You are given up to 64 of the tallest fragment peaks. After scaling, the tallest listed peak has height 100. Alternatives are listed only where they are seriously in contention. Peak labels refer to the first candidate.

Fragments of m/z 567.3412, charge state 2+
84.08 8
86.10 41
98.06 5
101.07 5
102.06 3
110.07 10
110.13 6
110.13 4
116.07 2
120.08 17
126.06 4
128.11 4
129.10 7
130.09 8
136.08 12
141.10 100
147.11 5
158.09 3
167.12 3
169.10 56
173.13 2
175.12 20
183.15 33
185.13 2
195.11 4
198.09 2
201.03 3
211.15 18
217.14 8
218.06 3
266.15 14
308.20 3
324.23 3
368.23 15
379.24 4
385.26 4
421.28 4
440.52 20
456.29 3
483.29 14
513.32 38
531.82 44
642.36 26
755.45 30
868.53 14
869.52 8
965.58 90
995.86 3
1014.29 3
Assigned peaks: 86.10 is Imm-L/I, 102.06 is Imm-E, 141.10 is a2, 158.09 is y1-NH3, 167.12 is internal PP-CO, 169.10 is b2, 175.12 is y1, 183.15 is internal PL-CO, 195.11 is internal PP, 211.15 is internal PL, 266.15 is b3, 308.20 is internal PPL, 324.23 is internal PLL, 368.23 is y3-NH3, 379.24 is b4, 385.26 is y3, 421.28 is internal PPLL, 456.29 is y4, 483.29 is y9^2, 513.32 is y5, 531.82 is y10^2, 642.36 is y6, 755.45 is y7, 868.53 is y8, 965.58 is y9
Putative IDs:
1) APPLLEGAPLR: 99%
Error: +6.5 ppm
Bonds covered: 9 of 10
Taxon: Homo sapiens

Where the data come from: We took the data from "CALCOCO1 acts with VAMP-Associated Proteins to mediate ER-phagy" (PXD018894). Biological source: Homo sapiens. Sample conditions: strain: Flp-In T-REx HEK293; material: cell lysate; genotype: stable expression of EGFP-CALCOCO1; treatment: bait: EGFP-CALCOCO1; extract: GFP immunoprecipitate. Proteolytic enzyme: trypsin. Data were collected with HCD fragmentation on Q Exactive.